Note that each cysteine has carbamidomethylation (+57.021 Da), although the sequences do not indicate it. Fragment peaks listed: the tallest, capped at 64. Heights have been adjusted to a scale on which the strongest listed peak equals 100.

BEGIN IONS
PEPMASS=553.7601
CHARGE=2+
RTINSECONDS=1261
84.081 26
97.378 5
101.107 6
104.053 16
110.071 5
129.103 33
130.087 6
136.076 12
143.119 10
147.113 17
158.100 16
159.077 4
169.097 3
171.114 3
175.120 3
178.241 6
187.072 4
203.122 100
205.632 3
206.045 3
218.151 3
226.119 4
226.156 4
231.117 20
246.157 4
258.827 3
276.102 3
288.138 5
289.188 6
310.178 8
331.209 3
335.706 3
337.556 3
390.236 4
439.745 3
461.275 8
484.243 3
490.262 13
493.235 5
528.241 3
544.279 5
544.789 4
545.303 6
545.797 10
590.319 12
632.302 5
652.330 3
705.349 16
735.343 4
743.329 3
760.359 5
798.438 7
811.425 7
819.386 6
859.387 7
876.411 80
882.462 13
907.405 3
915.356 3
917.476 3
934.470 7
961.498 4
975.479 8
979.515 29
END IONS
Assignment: MVGNDEATAAK
Confidence: near certain
Chemical formula: C44H75N13O18S
Precursor error: -1.6 ppm
Explained intensity: 59%
Backbone bonds with an ion: 10 of 10
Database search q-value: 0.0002
Precursor neutral mass: 1105.506 Da
What each peak is:
147.113 → y1
218.151 → y2
289.188 → y3
390.236 → y4
461.275 → y5
590.319 → y6
705.349 → y7
819.386 → y8
876.411 → y9
975.479 → y10
231.117 → b2
288.138 → b3
129.103 → y1-H2O
130.087 → y1-NH3
859.387 → y9-NH3
203.122 → a2
84.081 → imm(K-NH3)
101.107 → imm(K)
104.053 → imm(M)

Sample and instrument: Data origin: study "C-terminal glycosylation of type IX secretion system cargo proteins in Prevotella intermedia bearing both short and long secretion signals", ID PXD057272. Taxon: Prevotella intermedia ATCC 25611 = DSM 20706. Conditions of this sample: strain: ATCC 25611; medium: brain-heart infusion and tryptic soy broth with hemin, vitamin K and cysteine; time: 24 h growth. The proteins underwent trypsin digestion. Spectra were recorded on Orbitrap Fusion Lumos using HCD fragmentation.